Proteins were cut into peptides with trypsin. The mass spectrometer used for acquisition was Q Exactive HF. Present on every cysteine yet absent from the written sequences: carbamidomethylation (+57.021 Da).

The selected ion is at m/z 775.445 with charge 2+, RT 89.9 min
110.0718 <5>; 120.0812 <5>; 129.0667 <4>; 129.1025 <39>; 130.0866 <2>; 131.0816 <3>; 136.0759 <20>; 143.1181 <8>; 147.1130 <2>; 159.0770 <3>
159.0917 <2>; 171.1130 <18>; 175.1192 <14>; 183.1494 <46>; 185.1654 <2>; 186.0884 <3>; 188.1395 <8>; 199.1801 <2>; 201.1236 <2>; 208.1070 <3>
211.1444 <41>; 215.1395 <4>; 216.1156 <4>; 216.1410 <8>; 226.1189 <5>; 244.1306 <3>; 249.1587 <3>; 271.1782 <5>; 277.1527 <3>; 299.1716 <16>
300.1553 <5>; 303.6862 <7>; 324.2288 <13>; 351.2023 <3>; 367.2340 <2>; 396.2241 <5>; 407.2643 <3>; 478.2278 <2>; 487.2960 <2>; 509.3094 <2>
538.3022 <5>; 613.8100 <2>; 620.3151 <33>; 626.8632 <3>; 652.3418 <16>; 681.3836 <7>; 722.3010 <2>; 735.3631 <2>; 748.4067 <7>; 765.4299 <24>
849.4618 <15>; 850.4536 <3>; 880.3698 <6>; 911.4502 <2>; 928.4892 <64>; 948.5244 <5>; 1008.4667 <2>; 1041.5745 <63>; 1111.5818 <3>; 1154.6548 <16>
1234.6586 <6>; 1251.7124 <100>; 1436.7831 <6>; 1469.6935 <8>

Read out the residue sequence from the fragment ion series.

Charge 2+ and m/z 775.445 put the neutral mass of the precursor at 1548.875 Da.

We read the y series from the C-terminus, starting from water plus a proton (19.018):
y1 175.1192: +156.1014 = R
y 538.3022: +363.1830 = a gap, left open
y 652.3418: +114.0396 = N
y 765.4299: +113.0881 = L/I
y 928.4892: +163.0593 = Y
y 1041.5745: +113.0853 = L/I
y 1154.6548: +113.0803 = L/I
y 1251.7124: +97.0576 = P
y 1436.7831: +185.0707 = a gap that could be A + N, or G + Q
Interval from the last y ion to the full peptide (MH+): 113.10 = L/I

b ladder as read from the N-terminus, with a proton (1.007) as the base:
b2 171.1130: +170.1057 = a gap that could be A + V, or G + L/I
b3 299.1716: +128.0586 = Q
b4 396.2241: +97.0525 = P
b5 509.3094: +113.0853 = L/I

Joining the ladders at b 171.1130 and y 1436.7831: 57.01 = G

What the steps support is LGQPLLYLN[363.1830 Da]R; they leave the rest open. Mass does not tell L from I, so L stands for either.

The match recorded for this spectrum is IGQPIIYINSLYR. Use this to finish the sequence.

SLY weighs 363.179, for the gap of 363.1830.
The peptide's calculated mass is 1548.866 Da.

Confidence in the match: 90%
Interpreted peaks:
- imm Y, 136.0759
- a2, 143.1181
- b2, 171.1130
- y1, 175.1192
- int. PI-CO, 183.1494
- int. GQ, 186.0884
- int. SL, 201.1236
- int. PI, 211.1444
- int. QP, 226.1189
- int. IY-CO, 249.1587
- a3, 271.1782
- int. IY, 277.1527
- b3, 299.1716
- int. PII, 324.2288
- b4, 396.2241
- int. YINS, 478.2278
- int. PIIY, 487.2960
- b5, 509.3094
- y4, 538.3022
- y5, 652.3418
- y11-H2O(2+), 681.3836
- y6-NH3, 748.4067
- y6, 765.4299
- y7, 928.4892
- y8, 1041.5745
- y9, 1154.6548
- y10, 1251.7124
- y12, 1436.7831